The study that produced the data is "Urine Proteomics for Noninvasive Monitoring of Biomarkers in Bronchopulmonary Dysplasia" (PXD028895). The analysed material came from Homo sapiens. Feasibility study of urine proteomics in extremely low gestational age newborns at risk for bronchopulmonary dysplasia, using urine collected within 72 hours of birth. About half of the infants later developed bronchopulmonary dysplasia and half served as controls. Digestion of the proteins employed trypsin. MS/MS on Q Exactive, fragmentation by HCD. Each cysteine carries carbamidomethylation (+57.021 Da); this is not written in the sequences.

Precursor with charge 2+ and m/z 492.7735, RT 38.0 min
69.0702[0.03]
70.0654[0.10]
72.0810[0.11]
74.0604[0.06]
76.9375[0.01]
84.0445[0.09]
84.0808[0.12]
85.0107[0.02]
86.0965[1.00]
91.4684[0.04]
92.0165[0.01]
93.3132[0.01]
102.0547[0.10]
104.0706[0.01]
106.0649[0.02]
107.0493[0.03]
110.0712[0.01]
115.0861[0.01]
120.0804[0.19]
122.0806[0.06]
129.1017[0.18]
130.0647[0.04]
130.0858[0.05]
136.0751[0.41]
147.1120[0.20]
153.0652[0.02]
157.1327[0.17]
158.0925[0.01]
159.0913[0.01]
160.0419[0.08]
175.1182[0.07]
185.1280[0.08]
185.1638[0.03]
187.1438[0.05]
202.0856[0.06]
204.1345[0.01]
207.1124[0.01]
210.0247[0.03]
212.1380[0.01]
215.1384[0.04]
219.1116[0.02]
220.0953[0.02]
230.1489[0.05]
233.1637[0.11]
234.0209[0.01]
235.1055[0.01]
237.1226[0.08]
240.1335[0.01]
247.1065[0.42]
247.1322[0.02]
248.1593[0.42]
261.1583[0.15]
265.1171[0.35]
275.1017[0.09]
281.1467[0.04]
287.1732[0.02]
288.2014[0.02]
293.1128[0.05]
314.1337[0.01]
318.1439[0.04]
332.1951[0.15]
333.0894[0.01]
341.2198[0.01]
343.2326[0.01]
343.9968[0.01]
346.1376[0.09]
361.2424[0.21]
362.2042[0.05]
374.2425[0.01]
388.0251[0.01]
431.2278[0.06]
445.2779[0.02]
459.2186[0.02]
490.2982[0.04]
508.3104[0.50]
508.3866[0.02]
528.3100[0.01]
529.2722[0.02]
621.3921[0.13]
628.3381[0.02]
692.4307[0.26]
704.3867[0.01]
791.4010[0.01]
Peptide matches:
* EYAIFLTK - 99%
Mods: none; Formula: C48H73N9O13; Calculated monoisotopic mass: 983.5328 Da; Error: -0.3 ppm; Cleavages seen: 6 of 7; Protein match: Protein AMBP (AMBP, P02760); Species: Homo sapiens; Neutral mass: 983.532 Da
Peak labels: 74.0604 [immonium T]; 84.0445 [immonium E-H2O]; 84.0808 [immonium K-NH3]; 86.0965 [immonium L/I]; 102.0547 [a1]; 120.0804 [immonium F]; 129.1017 [y1-H2O]; 130.0858 [y1-NH3]; 136.0751 [immonium Y]; 147.1120 [y1]; 157.1327 [int AI-CO]; 185.1280 [int AI]; 187.1438 [int LT-CO]; 207.1124 [int YA-CO]; 215.1384 [int LT]; 230.1489 [y2-H2O]; 233.1637 [int IF-CO]; 235.1055 [int YA]; 248.1593 [y2]; 261.1583 [int IF]; 265.1171 [a2]; 275.1017 [b2-H2O]; 293.1128 [b2]; 332.1951 [int AIF]; 343.2326 [y3-H2O]; 346.1376 [b3-H2O]; 361.2424 [y3]; 362.2042 [int FLT]; 374.2425 [int IFL]; 445.2779 [int AIFL]; 459.2186 [b4-H2O]; 490.2982 [y4-H2O]; 508.3104 [y4]; 621.3921 [y5]; 692.4307 [y6]